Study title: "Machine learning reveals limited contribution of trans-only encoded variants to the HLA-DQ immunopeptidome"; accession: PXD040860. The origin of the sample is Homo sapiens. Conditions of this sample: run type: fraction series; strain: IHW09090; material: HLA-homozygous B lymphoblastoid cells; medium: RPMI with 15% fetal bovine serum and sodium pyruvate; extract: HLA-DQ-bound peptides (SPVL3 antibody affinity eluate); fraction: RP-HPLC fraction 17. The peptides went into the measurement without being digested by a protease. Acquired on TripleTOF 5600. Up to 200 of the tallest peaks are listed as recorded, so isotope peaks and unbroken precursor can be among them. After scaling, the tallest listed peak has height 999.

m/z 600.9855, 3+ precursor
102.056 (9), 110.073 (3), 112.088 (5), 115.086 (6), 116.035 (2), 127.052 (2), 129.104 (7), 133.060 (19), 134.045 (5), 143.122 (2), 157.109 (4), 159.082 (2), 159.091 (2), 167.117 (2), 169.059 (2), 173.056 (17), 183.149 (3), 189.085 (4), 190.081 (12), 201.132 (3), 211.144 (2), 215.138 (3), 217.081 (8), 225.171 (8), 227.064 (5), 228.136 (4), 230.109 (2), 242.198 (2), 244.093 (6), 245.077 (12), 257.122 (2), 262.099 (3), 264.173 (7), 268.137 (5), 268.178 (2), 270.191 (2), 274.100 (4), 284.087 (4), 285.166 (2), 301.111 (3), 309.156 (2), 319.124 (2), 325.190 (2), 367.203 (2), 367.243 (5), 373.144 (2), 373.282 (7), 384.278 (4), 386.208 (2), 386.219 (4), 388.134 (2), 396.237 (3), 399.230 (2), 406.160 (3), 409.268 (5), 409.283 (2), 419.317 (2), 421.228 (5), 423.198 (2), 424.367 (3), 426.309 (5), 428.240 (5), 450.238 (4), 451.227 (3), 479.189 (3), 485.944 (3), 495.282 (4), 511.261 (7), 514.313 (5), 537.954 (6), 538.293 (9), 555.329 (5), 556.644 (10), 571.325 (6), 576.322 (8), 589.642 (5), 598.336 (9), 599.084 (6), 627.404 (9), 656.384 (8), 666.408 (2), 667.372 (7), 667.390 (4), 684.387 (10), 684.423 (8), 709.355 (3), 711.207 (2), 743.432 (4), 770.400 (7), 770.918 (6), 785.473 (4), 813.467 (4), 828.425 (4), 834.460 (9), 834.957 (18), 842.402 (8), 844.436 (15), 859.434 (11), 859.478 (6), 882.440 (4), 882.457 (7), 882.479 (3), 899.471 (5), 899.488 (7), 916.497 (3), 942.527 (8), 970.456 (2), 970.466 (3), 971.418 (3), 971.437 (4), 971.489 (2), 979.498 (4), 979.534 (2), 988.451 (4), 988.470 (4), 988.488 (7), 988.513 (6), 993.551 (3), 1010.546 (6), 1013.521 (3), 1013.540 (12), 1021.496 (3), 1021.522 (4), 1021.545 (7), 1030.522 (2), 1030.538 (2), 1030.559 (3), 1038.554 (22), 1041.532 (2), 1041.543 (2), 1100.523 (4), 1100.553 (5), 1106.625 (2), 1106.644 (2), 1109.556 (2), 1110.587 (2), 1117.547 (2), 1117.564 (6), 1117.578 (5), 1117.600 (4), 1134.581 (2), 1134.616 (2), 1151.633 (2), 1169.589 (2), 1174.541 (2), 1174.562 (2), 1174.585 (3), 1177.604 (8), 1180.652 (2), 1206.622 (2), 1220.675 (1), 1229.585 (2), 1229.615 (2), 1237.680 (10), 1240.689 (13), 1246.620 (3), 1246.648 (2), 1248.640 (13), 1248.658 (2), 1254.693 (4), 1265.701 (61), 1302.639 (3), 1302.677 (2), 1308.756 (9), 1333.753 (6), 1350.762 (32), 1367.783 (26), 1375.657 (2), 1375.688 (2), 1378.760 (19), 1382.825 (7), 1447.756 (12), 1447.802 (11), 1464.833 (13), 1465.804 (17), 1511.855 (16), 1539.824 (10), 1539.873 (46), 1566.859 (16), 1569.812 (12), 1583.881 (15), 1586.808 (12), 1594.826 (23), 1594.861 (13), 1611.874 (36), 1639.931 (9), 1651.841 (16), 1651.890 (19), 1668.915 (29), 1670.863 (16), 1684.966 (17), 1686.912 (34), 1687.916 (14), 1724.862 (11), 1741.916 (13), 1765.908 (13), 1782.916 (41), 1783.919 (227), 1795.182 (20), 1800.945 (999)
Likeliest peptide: RIREESGARINISEGN
Estimated confidence: weak
Assignments: immonium E (102.056); immonium R-17 (112.088); y1-17 (116.035); y1 (133.060); y2-17 (173.056); y2 (190.081); a2 (242.198); b2 (270.191); y3 (319.124); b6^2 (386.208); y4 (406.160); b3-17 (409.268); b8^2 (450.238); y14^3 (511.261); b10-17^2 (576.322); b5-17 (667.372); b5 (684.387); b7 (828.425); b15^2 (834.957); b8-17 (882.457); b8 (899.471); y10-17 (1013.521); y10 (1030.538); b9-17 (1038.554); y11-17 (1100.553); y11 (1117.578); b10-17 (1151.633); y12-17 (1229.585); y12 (1246.620); b11-17 (1265.701); y13 (1375.657); b12-17 (1378.760); b13-18 (1464.833); b13-17 (1465.804); a14 (1583.881); b14-17 (1594.826); b14 (1611.874); b15-17 (1651.841); b15 (1668.915); parent (1800.945)